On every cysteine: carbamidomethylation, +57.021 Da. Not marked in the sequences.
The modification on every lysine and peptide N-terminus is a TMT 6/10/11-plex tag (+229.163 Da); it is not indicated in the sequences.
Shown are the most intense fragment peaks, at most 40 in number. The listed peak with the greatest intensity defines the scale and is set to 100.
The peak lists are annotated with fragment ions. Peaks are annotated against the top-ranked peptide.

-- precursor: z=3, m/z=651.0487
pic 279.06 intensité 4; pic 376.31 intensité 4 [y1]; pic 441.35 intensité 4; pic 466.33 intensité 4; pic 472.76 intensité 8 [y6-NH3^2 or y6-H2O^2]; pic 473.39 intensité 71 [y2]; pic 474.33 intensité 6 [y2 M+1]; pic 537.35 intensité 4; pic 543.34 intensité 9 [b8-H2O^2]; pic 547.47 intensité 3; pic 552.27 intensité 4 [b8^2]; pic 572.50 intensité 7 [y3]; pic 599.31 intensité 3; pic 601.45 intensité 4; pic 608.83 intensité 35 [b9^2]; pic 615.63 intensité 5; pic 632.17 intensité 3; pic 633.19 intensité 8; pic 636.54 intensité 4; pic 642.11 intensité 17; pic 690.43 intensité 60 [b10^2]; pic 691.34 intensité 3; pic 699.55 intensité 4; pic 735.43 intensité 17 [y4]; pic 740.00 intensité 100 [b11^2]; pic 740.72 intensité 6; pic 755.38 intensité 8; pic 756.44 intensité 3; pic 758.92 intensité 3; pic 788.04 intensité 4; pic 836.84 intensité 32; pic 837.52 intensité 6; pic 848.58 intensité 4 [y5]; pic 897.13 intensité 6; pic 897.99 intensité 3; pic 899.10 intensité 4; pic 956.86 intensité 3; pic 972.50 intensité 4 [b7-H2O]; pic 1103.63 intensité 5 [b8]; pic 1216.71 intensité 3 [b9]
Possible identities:
  LALDTCSIIYVPK - confident, 99%
Mods: only the fixed ones
Molecular formula: C84[13C]8H153N17[15N]2O24S
Mass error: -1.2 ppm
Matched intensity: 70%
Cleavages seen: 5 of 12
Protein: Actin filament-associated protein 1-like 1 (AFAP1L1, Q8TED9)
Residues: 263-275
Taxon: Homo sapiens
Residues whose order the peaks leave open: L1-I8

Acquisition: The sample analysed here came from Homo sapiens. Sample details: fraction: 2. The proteins underwent trypsin digestion. For these measurements the instrument was Orbitrap Fusion Lumos and fragmentation was done by CID. Fragment m/z values are accurate only to about 0.5.